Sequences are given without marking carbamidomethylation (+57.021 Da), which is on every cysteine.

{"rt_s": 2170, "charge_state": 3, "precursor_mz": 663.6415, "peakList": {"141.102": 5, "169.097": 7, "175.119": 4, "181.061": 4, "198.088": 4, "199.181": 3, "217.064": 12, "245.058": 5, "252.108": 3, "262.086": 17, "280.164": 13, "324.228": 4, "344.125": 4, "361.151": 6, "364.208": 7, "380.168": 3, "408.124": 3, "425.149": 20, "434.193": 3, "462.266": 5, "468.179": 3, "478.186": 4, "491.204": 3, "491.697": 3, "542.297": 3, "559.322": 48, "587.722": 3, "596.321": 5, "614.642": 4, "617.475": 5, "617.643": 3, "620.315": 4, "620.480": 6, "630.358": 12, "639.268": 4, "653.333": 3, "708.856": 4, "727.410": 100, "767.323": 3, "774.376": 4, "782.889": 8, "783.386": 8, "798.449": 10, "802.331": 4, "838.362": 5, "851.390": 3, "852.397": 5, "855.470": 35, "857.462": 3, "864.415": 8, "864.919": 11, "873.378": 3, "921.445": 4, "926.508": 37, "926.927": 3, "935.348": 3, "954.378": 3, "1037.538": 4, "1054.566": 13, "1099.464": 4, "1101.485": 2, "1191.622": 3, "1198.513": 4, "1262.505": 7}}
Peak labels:
141.102: internal-AP-CO
169.097: internal-AP
175.119: y1
198.088: b2-CH4SO
245.058: b2-NH3
252.108: internal-NH
262.086: b2
280.164: y5 2+
361.151: b3-CH4SO
364.208: y7 2+
380.168: internal-QNH
408.124: b3-NH3
425.149: b3
462.266: y4
468.179: b7 2+
542.297: y5-NH3
559.322: y5
587.722: b10-NH3 2+
596.321: y12 2+
630.358: y6
653.333: y13 2+
708.856: y14-NH3 2+
727.410: y7
774.376: y15-NH3 2+
782.889: y15 2+
783.386: y15 2+ isotope
798.449: y8
855.470: y9
864.415: y16 2+
864.919: y16 2+ isotope
921.445: y17 2+
926.508: y10
935.348: b7
1037.538: y11-NH3
1054.566: y11
1191.622: y12
1198.513: b11-CH4SO
1262.505: b11
Top hit: M[+15.9949]NYMQNHQAGAPAPSLSR
Confidence: 0.99
Modified residues: oxidation on M1
Theoretical neutral mass: 1987.8993 Da
Error: +1.7 ppm
Backbone bonds with an ion: 14 of 17
Protein match: Chromodomain-helicase-DNA-binding protein 8 (CHD8, Q9HCK8)
Residues: 1962-1979

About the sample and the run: Taxon: Homo sapiens. Protease: trypsin. Peptide fragmentation: HCD.